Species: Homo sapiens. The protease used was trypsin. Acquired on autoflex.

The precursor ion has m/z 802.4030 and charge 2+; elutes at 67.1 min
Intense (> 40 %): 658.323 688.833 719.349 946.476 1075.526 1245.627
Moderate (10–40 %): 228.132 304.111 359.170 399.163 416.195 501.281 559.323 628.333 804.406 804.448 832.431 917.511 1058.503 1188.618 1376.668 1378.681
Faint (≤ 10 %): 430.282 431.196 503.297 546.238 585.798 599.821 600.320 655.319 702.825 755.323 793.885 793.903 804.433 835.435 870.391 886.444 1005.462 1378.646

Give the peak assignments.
[(430.282, "y4"), (559.323, "y5 +E"), (719.349, "y6 +C[+57.0215]"), (832.431, "y7 +I"), (946.476, "y8 +N"), (1075.526, "y9 +E"), (1188.618, "y10 +I"), (1245.627, "y11 +G"), (1376.668, "y12 +M"), (688.833, "y12++"), (228.132, "b2 +NI"), (359.170, "b3 +M"), (416.195, "b4 +G"), (658.323, "b6 +IE"), (1058.503, "y9-NH3"), (585.798, "y10-H2O++"), (399.163, "b4-NH3"), (793.885, "precursor-NH3++"), (431.196, "internal-MGIE")]

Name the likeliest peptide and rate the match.
NIMGIENIC[+57.0215]ELAAR, confident, 99%

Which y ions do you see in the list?
y4, y5, y6, y7, y8, y9, y10, y11 and y12.